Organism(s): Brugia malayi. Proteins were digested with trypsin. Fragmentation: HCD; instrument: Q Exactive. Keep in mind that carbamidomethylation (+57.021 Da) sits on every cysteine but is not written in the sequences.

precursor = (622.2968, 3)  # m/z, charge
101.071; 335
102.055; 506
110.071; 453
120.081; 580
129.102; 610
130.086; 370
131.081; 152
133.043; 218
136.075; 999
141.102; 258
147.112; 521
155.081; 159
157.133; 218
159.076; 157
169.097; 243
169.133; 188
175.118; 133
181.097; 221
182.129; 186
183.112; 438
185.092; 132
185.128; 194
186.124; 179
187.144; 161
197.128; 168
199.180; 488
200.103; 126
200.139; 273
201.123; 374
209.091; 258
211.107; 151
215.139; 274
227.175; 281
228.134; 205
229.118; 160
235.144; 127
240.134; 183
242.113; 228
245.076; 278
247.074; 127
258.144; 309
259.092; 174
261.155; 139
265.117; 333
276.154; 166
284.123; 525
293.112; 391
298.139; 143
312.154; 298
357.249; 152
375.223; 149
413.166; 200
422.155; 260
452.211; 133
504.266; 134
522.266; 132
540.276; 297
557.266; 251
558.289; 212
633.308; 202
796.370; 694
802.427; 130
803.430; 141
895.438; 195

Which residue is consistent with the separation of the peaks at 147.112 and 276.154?
Peak-to-peak difference 129.042; matches glutamate (E), residue mass 129.043.

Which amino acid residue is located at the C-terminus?
Lysine, K.

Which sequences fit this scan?
QVSATAPADEVYEEVEK 0.99

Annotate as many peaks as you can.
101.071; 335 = a1
102.055; 506 = immonium E
110.071; 453 = unknown
120.081; 580 = unknown
129.102; 610 = y1-H2O
130.086; 370 = y1-NH3
131.081; 152 = unknown
133.043; 218 = unknown
136.075; 999 = immonium Y
141.102; 258 = unknown
147.112; 521 = y1
155.081; 159 = unknown
157.133; 218 = unknown
159.076; 157 = unknown
169.097; 243 = unknown
169.133; 188 = unknown
175.118; 133 = unknown
181.097; 221 = unknown
182.129; 186 = unknown
183.112; 438 = unknown
185.092; 132 = unknown
185.128; 194 = unknown
186.124; 179 = unknown
187.144; 161 = unknown
197.128; 168 = unknown
199.180; 488 = unknown
200.103; 126 = unknown
200.139; 273 = a2
201.123; 374 = unknown
209.091; 258 = unknown
211.107; 151 = b2-NH3
215.139; 274 = unknown
227.175; 281 = unknown
228.134; 205 = b2
229.118; 160 = unknown
235.144; 127 = unknown
240.134; 183 = int APA
242.113; 228 = unknown
245.076; 278 = unknown
247.074; 127 = unknown
258.144; 309 = y2-H2O
259.092; 174 = unknown
261.155; 139 = unknown
265.117; 333 = unknown
276.154; 166 = y2
284.123; 525 = int PAD
293.112; 391 = unknown
298.139; 143 = b3-NH3
312.154; 298 = unknown
357.249; 152 = unknown
375.223; 149 = y3
413.166; 200 = int PADE
422.155; 260 = int YEE
452.211; 133 = unknown
504.266; 134 = y4
522.266; 132 = unknown
540.276; 297 = b6-H2O
557.266; 251 = unknown
558.289; 212 = b6
633.308; 202 = y5
796.370; 694 = y6
802.427; 130 = unknown
803.430; 141 = unknown
895.438; 195 = y7

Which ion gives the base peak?
m/z 136.075 = immonium Y; the immonium ion of tyrosine.

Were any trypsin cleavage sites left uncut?
There are none.

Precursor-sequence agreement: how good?
The mass error is -2.8 ppm, as the calculated m/z is 622.2985.

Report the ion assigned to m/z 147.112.
mz=147.112; ion=y1; description=the last residue (K), charge 1+